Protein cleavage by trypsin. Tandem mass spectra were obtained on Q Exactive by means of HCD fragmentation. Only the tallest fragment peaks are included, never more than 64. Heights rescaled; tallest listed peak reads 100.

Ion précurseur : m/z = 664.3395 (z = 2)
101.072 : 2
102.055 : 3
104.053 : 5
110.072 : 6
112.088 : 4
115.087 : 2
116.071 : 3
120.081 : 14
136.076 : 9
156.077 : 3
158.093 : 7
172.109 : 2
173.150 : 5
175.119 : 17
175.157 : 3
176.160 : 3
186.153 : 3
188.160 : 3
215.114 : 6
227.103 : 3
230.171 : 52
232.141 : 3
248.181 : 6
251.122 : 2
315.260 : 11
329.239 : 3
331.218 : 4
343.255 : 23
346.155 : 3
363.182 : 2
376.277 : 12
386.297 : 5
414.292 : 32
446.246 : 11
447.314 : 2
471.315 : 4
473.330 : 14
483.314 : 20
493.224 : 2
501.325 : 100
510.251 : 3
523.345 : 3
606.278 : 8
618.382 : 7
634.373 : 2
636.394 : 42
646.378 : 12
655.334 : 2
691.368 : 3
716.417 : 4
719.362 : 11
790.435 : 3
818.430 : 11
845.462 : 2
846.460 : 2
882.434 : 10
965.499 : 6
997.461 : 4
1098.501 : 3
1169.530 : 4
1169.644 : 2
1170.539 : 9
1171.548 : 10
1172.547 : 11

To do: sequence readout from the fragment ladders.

Precursor record: m/z 664.3395 | charge 2+ | neutral mass 1326.664 Da.

y series, C-terminal end first, starting from the mass of water plus a proton (19.018):
y1 175.119: +156.101 = R
y2 232.141: +57.022 = G
y3 363.182: +131.041 = M
y4 510.251: +147.069 = F
y(n) 882.434: +372.183 = residues left unassigned
y(n) 997.461: +115.027 = D
MH+ minus the last y ion: 330.21 = T with the terminal +229.16

b fragments, read from the N-terminus, starting with one proton (1.007):
b1 331.218: +330.211 = T with the terminal +229.16
b2 446.246: +115.028 = D
b3 606.278: +160.032 = C(+57.02)
b4 719.362: +113.084 = L/I
b5 818.430: +99.068 = V
b6 965.499: +147.069 = F
Interval from the last b ion to the full peptide (MH+ less H2O): 344.16 = residues left unassigned

The matched peptide is (+229.16)-TDC(+57.02)LVFMGR, calculated mass 1326.663 Da. These steps cannot tell L from I.

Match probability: 99%
Interpreted peaks: 104.053 (imm. M), 112.088 (imm. R-NH3), 120.081 (imm. F), 158.093 (y1-NH3), 175.119 (y1), 215.114 (y2-NH3), 230.171 (tag ion), 232.141 (y2), 331.218 (b1), 346.155 (y3-NH3), 363.182 (y3), 446.246 (b2), 493.224 (y4-NH3), 510.251 (y4), 606.278 (b3), 655.334 (parent-H2O 2+), 691.368 (a4), 719.362 (b4), 790.435 (a5), 818.430 (b5), 882.434 (y7), 965.499 (b6), 997.461 (y8)